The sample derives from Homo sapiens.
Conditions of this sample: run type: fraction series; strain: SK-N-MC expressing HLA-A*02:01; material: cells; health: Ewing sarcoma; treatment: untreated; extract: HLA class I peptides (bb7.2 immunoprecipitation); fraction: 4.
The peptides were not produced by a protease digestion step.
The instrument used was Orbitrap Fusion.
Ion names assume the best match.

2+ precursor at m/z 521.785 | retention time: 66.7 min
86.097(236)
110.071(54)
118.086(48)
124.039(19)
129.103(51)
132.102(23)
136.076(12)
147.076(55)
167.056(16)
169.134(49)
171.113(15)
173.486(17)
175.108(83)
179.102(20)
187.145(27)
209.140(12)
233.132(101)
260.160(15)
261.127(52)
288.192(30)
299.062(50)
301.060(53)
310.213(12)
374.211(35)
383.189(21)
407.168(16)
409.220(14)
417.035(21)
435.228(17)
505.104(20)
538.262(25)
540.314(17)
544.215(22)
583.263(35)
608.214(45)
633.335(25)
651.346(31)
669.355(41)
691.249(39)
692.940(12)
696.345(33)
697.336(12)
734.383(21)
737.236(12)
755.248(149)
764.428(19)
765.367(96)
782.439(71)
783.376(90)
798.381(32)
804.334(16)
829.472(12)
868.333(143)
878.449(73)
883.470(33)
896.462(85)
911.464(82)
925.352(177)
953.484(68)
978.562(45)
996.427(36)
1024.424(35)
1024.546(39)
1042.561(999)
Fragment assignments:
132.102	y(1)+
540.314	y(5)+
669.355	y(6)+
782.439	y(7)+
261.127	b(2)+
374.211	b(3)+
697.336	b(6)+
798.381	b(7)+
911.464	b(8)+
651.346	y(6)-H2O+
764.428	y(7)-H2O+
310.213	b(3)-CH4SO+
633.335	b(6)-CH4SO+
734.383	b(7)-CH4SO+
233.132	a(2)+
883.470	a(8)+
1042.561	precursor+
409.220	int(GHTL)
86.097	imm(L/I)
110.071	imm(H)
What it could be:
1) M[Oxidation]LLEGHTLL (secure)
Mods: oxidation on M1
Molecular formula: C46H79N11O14S
Explained intensity: 49%
Protein match: Spatacsin (SPG11, Q96JI7)
Protein positions: 1075-1083
Taxon: Homo sapiens